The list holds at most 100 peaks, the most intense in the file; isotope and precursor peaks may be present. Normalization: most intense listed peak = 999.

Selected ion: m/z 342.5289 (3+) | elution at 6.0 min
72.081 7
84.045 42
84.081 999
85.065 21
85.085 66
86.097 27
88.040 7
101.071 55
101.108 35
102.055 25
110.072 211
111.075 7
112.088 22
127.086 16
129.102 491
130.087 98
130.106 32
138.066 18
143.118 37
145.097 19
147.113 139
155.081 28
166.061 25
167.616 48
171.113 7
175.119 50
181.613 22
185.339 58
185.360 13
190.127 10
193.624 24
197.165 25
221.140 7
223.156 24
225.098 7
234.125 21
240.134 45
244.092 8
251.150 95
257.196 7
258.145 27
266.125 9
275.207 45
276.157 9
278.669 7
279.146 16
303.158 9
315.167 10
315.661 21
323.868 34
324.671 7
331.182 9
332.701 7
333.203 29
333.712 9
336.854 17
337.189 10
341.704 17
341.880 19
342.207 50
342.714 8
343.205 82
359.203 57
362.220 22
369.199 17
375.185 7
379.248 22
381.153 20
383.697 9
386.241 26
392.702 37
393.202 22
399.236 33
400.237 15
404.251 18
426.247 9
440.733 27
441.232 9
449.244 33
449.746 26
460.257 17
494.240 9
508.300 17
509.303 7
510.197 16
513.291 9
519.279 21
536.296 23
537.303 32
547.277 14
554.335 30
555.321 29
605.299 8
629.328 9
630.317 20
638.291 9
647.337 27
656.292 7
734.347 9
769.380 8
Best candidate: KLHQDEKK
Assignment confidence: 0.99
Modified residues: none
Molecular formula: C44H76N14O14
Share of listed intensity explained: 69%
Source protein: Septin-6 (SEPTIN6, Q14141)
Protein positions: 373-380
Organism: Homo sapiens
Observed mass: 1024.565 Da
Peak labels: 84.05 = imm E-H2O, 84.08 = imm K-NH3, 85.09 = imm K-NH3 13C, 86.10 = imm L/I, 88.04 = imm D, 101.07 = imm Q, 101.11 = a1, 102.06 = imm E, 110.07 = imm H, 111.08 = imm H 13C, 129.10 = y1-H2O, 130.09 = y1-NH3, 130.11 = y1-H2O 13C, 147.11 = y1, 181.61 = b3-NH3++, 190.13 = b3++, 193.62 = y3-H2O++, 257.20 = y2-H2O, 275.21 = y2, 303.16 = b5-NH3++, 315.17 = y5-H2O++, 315.66 = y5-NH3++, 336.85 = p-NH3+++, 337.19 = p-NH3+++ 13C, 362.22 = b3-NH3, 379.25 = b3, 381.15 = int(HQD), 383.70 = y6-H2O++, 386.24 = y3-H2O, 392.70 = y6++, 393.20 = y6++ 13C, 404.25 = y3, 440.73 = y7-NH3++, 441.23 = y7-NH3++ 13C, 449.24 = y7++, 449.75 = y7++ 13C, 494.24 = int(LHQD), 510.20 = int(HQDE), 513.29 = p++, 519.28 = y4, 605.30 = b5-NH3, 629.33 = y5-H2O, 630.32 = y5-NH3, 647.34 = y5, 734.35 = b6-NH3

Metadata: organism=Homo sapiens. Recorded for this sample: material: high-grade serous ovarian tumour tissue; clinical group: high-grade serous ovarian cancer. Proteolysis was carried out with trypsin. Peptides were fragmented with HCD.